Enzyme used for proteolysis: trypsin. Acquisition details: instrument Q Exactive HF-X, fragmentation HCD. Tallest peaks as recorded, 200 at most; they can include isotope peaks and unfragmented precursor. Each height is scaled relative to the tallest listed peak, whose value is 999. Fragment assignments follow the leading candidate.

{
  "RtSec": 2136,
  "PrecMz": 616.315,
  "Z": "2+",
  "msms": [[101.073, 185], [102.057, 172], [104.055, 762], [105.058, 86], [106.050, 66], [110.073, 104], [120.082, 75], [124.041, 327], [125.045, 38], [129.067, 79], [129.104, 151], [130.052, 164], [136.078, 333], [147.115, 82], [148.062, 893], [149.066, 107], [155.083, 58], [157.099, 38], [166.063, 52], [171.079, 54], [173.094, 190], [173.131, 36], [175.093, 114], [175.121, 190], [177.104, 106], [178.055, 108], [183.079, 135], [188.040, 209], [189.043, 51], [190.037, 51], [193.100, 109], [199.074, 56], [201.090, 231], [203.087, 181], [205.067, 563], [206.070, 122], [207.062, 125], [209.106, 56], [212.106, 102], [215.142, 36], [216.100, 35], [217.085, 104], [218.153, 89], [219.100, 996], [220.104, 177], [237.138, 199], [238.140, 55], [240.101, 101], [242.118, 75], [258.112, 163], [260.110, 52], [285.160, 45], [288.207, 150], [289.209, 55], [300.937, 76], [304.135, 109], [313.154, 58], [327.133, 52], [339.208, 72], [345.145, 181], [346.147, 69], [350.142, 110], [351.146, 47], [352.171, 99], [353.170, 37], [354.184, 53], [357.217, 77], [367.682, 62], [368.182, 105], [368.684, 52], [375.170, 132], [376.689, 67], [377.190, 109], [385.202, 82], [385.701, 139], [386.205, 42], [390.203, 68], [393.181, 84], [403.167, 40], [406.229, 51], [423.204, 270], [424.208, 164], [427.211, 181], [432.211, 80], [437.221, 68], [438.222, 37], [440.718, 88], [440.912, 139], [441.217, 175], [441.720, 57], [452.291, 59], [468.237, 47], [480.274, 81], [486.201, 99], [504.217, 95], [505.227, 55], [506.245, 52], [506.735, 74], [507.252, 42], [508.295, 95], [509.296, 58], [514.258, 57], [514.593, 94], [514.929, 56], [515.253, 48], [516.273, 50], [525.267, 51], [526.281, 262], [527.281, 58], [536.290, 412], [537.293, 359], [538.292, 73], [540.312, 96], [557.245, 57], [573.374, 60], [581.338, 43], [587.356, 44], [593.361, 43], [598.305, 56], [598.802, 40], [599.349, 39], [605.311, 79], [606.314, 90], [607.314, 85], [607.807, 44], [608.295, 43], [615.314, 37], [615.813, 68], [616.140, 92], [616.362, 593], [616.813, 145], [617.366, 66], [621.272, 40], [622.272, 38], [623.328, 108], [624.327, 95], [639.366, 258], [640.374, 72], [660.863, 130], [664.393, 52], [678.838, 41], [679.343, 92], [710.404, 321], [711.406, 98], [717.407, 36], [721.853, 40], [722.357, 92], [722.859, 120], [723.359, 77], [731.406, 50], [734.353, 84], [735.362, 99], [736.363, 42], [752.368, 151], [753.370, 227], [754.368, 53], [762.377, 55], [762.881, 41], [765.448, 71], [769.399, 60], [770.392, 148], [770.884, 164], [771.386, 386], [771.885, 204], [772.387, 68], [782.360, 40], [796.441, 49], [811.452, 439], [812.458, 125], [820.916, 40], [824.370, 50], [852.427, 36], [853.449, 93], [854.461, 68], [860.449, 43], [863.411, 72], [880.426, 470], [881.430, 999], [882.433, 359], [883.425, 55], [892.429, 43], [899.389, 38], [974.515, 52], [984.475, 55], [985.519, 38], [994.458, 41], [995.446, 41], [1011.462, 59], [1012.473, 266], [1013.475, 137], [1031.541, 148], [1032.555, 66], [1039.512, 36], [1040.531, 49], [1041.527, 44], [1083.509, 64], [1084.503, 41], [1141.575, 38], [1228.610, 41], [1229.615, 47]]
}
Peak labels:
y7 811.452
Imm-Y 136.078
y6 710.404
y4 526.281
y5 639.366
b2 201.090
a2 173.094
y1 175.121
y3 427.211
a1 102.057
b3 258.112
y9 1031.541
b2-18 183.079
y7 M+1 812.458
Imm-H 110.073
b3-18 240.101
y6 M+1 711.406
b5-18 504.217
y5 M+1 640.374
y4 M+1 527.281
y8 974.515
y7^2 406.229
y9^2 516.273
parent-17^2 607.807
b4-18 403.167
Candidate sequences:
  EAGYTAIVS(+27.99)HR | 85%
PTMs: formylation on S9 | Calculated mass: 1230.5993 Da | Share of listed intensity explained: 16% | Bond coverage: 8 of 10 | Stretches of unproven order: E1-A2, S9-H10